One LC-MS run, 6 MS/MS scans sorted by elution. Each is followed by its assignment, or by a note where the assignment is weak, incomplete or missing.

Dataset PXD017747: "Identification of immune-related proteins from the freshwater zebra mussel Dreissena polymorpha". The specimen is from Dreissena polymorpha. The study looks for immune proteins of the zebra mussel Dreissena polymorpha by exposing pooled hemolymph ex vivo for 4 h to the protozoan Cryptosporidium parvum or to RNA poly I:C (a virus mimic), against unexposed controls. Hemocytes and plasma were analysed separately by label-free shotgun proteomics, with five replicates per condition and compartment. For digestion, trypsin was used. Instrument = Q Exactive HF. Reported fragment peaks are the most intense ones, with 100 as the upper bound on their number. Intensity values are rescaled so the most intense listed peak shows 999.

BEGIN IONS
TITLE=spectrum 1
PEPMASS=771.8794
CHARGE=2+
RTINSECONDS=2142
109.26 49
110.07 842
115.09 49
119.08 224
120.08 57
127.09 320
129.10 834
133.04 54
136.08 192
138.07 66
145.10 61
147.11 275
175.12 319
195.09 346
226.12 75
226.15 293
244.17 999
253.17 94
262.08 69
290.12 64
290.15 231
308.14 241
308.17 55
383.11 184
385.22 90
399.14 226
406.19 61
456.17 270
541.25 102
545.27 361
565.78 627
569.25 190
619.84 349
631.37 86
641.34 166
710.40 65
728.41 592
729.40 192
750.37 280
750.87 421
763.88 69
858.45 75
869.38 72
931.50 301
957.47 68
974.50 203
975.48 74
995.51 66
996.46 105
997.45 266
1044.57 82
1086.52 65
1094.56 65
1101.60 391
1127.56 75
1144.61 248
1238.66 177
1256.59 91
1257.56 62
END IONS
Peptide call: TC(+57.02)HGLGGWTGTK(+43.01)PK (prob. 85%)
PTMs: carbamidomethylation on C2 and carbamylation on K12; Formula: C66H103N21O20S; Calculated mass: 1541.7409 Da; Mass error: +2.2 ppm; Protein: Sushi domain-containing protein (DPMN_100300, A0A9D4LH93); Precursor neutral mass: 1541.744 Da
Labelled peaks: immonium H = 110.07; y1-H2O = 129.10; immonium C(cam) = 133.04; y1 = 147.11; y2-H2O = 226.15; y2 = 244.17; b2 = 262.08; int HGL = 308.17; b3 = 399.14; b4 = 456.17; a5 = 541.25; b5 = 569.25; y12^2 = 641.34; b8 = 869.38; y9-NH3 = 957.47; y9 = 974.50; y11 = 1144.61

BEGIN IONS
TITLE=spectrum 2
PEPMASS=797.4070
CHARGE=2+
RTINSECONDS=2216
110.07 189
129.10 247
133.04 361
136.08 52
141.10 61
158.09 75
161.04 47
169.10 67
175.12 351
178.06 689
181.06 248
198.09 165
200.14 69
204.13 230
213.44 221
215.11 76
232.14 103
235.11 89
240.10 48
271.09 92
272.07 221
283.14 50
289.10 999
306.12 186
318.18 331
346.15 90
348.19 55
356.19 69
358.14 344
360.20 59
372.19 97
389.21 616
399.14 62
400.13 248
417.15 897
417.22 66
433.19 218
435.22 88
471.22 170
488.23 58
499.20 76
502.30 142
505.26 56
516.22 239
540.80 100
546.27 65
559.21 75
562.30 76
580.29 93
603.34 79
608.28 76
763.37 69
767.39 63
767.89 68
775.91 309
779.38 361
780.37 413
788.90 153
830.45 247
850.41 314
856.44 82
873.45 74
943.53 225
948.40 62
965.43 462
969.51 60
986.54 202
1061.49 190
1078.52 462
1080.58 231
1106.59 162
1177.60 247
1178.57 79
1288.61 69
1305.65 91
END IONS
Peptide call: NDQLHLENVK(+43.01)QGR (prob. 85%)
PTMs: carbamylation on K10; Formula: C65H108N24O23; Calculated mass: 1592.8019 Da; Mass error: -1.5 ppm; Protein: FERM domain-containing protein (DPMN_055454, A0A9D4CQT9); Precursor neutral mass: 1592.799 Da
Labelled peaks: immonium H = 110.07; y1-NH3 = 158.09; y1 = 175.12; y2-NH3 = 215.11; y2 = 232.14; b3 = 358.14; y3 = 360.20; b4 = 471.22; y9^2 = 562.30; b5 = 608.28; p-NH3^2 = 788.90; b7 = 850.41; y7-NH3 = 856.44; y7 = 873.45; y8-NH3 = 969.51; y8 = 986.54

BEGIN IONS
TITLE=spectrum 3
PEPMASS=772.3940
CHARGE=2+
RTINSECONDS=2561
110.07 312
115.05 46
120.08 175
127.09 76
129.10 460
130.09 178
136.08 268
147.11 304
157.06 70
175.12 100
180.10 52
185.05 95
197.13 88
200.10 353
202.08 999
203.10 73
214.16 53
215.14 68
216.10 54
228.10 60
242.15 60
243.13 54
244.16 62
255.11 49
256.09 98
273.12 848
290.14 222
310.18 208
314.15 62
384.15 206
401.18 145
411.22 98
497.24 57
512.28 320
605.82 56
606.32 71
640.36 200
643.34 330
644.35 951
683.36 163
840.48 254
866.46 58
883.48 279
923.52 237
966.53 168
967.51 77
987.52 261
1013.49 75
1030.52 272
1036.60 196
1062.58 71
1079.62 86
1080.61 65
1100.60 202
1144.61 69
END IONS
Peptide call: SNAQIM(+15.99)SIK(+43.01)TTYK (prob. 85%)
PTMs: oxidation on M6 and carbamylation on K9; Formula: C65H110N18O23S; Calculated mass: 1542.7712 Da; Mass error: +1.5 ppm; Protein: Annexin (DPMN_055249, A0A9D4HQH4); Precursor neutral mass: 1542.773 Da
Labelled peaks: y1-H2O = 129.10; y1-NH3 = 130.09; immonium Y = 136.08; y1 = 147.11; b2-NH3 = 185.05; int AQ = 200.10; b2 = 202.08; int TT = 203.10; int QI-CO = 214.16; int QI = 242.15; b3-H2O = 255.11; b3-NH3 = 256.09; b3 = 273.12; y2 = 310.18; int NAQ = 314.15; b4-NH3 = 384.15; b4 = 401.18; y3 = 411.22; b5-NH3 = 497.24; y4 = 512.28; y5 = 683.36; y7-NH3 = 866.46; y7 = 883.48; y8-CH4SO = 966.53; y8-NH3 = 1013.49; y8 = 1030.52

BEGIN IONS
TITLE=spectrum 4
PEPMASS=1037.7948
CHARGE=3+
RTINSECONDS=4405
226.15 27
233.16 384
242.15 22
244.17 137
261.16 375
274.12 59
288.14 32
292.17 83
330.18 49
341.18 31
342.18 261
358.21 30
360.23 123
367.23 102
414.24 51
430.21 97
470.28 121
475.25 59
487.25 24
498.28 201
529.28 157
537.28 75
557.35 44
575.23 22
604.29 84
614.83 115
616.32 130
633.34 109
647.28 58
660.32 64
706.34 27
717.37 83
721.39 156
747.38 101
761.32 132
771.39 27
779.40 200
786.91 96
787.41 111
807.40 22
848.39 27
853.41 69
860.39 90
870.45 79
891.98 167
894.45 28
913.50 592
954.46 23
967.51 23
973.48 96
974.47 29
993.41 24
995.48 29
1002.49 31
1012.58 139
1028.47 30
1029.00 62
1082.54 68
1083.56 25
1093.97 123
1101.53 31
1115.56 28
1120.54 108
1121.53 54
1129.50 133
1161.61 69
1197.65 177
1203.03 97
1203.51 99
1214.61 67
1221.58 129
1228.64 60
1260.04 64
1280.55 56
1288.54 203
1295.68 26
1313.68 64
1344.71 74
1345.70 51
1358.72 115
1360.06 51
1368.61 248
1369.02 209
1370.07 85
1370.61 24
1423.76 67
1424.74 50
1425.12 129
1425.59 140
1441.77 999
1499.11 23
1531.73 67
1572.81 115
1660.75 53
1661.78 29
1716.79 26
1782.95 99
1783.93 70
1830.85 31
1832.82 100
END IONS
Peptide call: IFLC(+57.02)GNFADC(+57.02)ESSDRVNETDIENFTR at M+2 (prob. 99%)
PTMs: carbamidomethylation on C4 and carbamidomethylation on C10; Formula: C130H197N37O48S2; Calculated mass: 3108.3553 Da; Protein: Uncharacterized protein (DPMN_179924, A0A9D4EFC5); Precursor neutral mass: 3110.363 Da (M+2 peak)
Labelled peaks: a2 = 233.16; b2 = 261.16; y4 = 537.28; y11-H2O^2 = 660.32; y12^2 = 747.38; y6 = 779.40; y14^2 = 848.39; y7 = 894.45; b17^2 = 993.41; y8 = 995.48; y18^2 = 1093.97; y19^2 = 1129.50; y20^2 = 1203.03; y21^2 = 1260.04; y22^2 = 1288.54; y23-NH3^2 = 1360.06; y24^2 = 1425.12

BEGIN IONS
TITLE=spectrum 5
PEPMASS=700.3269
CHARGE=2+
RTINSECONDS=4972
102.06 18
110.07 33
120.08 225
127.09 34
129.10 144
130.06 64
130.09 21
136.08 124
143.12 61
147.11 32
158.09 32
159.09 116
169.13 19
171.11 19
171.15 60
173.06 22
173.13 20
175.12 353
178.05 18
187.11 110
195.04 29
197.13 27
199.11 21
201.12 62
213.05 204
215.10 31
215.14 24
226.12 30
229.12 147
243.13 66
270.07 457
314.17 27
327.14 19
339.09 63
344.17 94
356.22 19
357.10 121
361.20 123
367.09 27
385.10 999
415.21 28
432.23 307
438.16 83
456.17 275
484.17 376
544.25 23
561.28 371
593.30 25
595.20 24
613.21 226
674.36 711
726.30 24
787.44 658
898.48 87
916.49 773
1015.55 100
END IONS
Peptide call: DN(-17.03)GDVEIIEAWR (prob. 75%)
Precursor neutral mass: 1398.639 Da
Labelled peaks: immonium E = 102.06; y1-NH3 = 158.09; immonium W = 159.09; int GD = 173.06; y1 = 175.12; int DV-CO = 187.11; b2-H2O = 195.04; int VE-CO = 201.12; b2 = 213.05; int DV = 215.10; int EI-CO = 215.14; int VE = 229.12; int EI = 243.13; b3 = 270.07; int IEA = 314.17; y2-NH3 = 344.17; int EII = 356.22; a4 = 357.10; y2 = 361.20; b4-H2O = 367.09; b4 = 385.10; y3-NH3 = 415.21; y3 = 432.23; a5 = 456.17; b5 = 484.17; y4-NH3 = 544.25; y4 = 561.28; b6-H2O = 595.20; b6 = 613.21; y5 = 674.36; b7 = 726.30; y6 = 787.44; y7-H2O = 898.48; y7 = 916.49; y8 = 1015.55

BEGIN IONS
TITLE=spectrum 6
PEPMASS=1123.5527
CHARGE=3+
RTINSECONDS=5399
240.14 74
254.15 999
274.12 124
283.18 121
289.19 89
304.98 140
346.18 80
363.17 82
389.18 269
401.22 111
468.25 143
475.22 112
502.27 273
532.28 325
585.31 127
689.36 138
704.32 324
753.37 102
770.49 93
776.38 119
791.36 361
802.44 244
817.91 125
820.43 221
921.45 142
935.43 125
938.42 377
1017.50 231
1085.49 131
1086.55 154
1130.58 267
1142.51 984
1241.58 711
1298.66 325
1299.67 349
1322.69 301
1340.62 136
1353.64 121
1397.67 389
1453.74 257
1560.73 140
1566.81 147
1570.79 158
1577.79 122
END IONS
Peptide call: ELKDVADAEKFVANFEYGVVGFFSGDNEAAK at M+2 (prob. 85%)
PTMs: none; Formula: C153H224N36O50; Calculated mass: 3365.6092 Da; Protein: Protein disulfide-isomerase (DPMN_114495, A0A9D4QRL5); Precursor neutral mass: 3367.636 Da (M+2 peak)
Labelled peaks: y3 = 289.19; b4-H2O = 468.25; y5 = 532.28; y7 = 704.32; b7-H2O = 753.37; y8 = 791.36; y9 = 938.42; y10 = 1085.49; y11 = 1142.51; y12 = 1241.58; y13 = 1340.62; y14 = 1397.67; y15 = 1560.73